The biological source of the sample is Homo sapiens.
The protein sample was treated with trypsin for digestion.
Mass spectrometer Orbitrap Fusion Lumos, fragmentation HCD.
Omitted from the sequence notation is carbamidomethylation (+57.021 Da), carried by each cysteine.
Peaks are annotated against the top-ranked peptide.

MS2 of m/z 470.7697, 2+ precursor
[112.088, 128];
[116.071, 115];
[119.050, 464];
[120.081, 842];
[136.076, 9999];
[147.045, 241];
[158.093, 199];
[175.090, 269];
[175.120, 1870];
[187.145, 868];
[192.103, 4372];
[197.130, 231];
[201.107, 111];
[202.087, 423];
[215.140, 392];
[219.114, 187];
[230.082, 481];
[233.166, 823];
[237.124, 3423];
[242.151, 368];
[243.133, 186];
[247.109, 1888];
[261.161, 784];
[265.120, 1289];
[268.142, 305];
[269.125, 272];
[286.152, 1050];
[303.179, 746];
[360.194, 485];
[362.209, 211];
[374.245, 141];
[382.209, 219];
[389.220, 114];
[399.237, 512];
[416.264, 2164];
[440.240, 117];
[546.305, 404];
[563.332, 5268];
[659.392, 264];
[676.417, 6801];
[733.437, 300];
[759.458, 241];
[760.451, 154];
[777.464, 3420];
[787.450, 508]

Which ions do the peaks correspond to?
136.076 is Y immonium; 676.417 is y5; 563.332 is y4; 237.124 is a2; 777.464 is y6; 416.264 is y3; 247.109 is b2-H2O; 175.120 is y1; 265.120 is b2; 286.152 is y2-NH3; 187.145 is internal TL-CO; 120.081 is F immonium; 233.166 is internal LF-CO; 261.161 is internal LF; 303.179 is y2; 399.237 is y3-NH3; 360.194 is b3-H2O; 546.305 is y4-NH3; 215.140 is internal TL; 242.151 is internal LQ; 659.392 is y5-NH3; 759.458 is y6-H2O; 197.130 is internal TL-H2O; 362.209 is internal TLF; 158.093 is y1-NH3; 374.245 is internal LFL; 112.088 is R-NH3 immonium; 389.220 is internal FLQ

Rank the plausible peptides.
YTLFLQR [99%]

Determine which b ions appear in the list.
b2.

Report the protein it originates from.
Triacylglycerol hydrolase DDHD2 (DDHD2, O94830), residues 331 to 337.